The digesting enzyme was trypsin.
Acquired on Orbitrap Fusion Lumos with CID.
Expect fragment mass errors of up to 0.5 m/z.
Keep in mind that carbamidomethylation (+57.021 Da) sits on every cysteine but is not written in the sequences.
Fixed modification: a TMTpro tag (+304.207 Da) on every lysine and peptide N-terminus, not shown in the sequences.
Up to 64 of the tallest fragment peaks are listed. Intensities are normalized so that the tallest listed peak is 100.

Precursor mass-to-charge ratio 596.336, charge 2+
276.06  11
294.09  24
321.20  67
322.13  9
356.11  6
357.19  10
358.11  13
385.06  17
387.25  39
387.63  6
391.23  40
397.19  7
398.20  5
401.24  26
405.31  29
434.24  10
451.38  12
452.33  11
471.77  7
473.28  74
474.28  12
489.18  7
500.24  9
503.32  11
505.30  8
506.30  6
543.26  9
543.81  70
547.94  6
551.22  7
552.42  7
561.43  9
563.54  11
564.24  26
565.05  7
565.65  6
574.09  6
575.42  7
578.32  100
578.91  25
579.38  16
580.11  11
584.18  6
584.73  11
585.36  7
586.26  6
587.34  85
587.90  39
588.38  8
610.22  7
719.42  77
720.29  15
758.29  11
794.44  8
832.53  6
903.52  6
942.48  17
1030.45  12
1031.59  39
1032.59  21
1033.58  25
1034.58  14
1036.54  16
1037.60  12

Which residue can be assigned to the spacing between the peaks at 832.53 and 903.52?
The gap is 70.99, which matches alanine (A), residue mass 71.04.

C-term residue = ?
R = arginine.

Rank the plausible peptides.
EAVDLANR (98%)

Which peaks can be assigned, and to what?
473.28  y4
758.29  y7 +AVD
434.24  b1 +E
505.30  b2 +A
719.42  b4 +VD
832.53  b5 +L
903.52  b6 +A
587.34  p-H2O++
474.28  y4 M+1
720.29  b4 M+1